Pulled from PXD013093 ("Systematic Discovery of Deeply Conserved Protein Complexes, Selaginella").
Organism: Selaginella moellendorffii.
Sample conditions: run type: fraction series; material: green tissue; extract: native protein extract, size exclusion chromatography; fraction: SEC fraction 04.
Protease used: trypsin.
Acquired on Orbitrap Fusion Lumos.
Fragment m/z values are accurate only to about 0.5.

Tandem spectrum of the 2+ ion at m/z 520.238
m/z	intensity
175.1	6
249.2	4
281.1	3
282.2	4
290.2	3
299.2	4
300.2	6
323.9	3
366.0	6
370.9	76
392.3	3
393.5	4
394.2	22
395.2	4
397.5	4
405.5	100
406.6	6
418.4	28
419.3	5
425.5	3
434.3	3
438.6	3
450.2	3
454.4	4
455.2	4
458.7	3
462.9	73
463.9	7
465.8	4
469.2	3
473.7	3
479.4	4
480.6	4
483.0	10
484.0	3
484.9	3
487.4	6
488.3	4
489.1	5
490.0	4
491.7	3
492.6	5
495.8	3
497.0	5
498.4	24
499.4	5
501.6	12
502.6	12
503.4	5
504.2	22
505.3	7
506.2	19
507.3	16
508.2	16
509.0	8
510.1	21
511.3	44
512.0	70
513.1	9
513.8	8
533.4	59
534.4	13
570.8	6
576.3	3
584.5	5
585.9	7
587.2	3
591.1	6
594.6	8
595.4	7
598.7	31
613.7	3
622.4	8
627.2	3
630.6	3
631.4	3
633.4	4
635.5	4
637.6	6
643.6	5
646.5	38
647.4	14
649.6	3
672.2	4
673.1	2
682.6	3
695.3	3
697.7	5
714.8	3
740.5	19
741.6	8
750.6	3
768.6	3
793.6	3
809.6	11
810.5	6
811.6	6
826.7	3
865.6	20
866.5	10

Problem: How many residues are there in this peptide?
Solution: It contains 8 residues.

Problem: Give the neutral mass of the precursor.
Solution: Taking the proton mass 1.00728 off the m/z and then multiplying by 2 gives 1038.461 Da.

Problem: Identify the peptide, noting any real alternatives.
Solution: DDYIDKDR (confidence 99%)

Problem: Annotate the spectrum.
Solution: 175.1 y1 | 290.2 y2 | 418.4 y3 | 533.4 y4 | 646.5 y5 | 809.6 y6 | 405.5 y6++ | 462.9 y7++ | 394.2 b3 | 622.4 b5 | 865.6 b7 | 511.3 precursor-H2O++ | 395.2 b3 iso1 | 419.3 y3 iso1 | 534.4 y4 iso1 | 647.4 y5 iso1 | 810.5 y6 iso1 | 866.5 b7 iso1

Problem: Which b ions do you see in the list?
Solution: b3, b5 and b7.

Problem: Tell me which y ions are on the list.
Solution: y1, y2, y3, y4, y5, y6 and y7.

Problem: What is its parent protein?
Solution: Ribulose bisphosphate carboxylase large chain (rbcL, F4YZH5), residues 351 to 358 (shared; other genes: 1).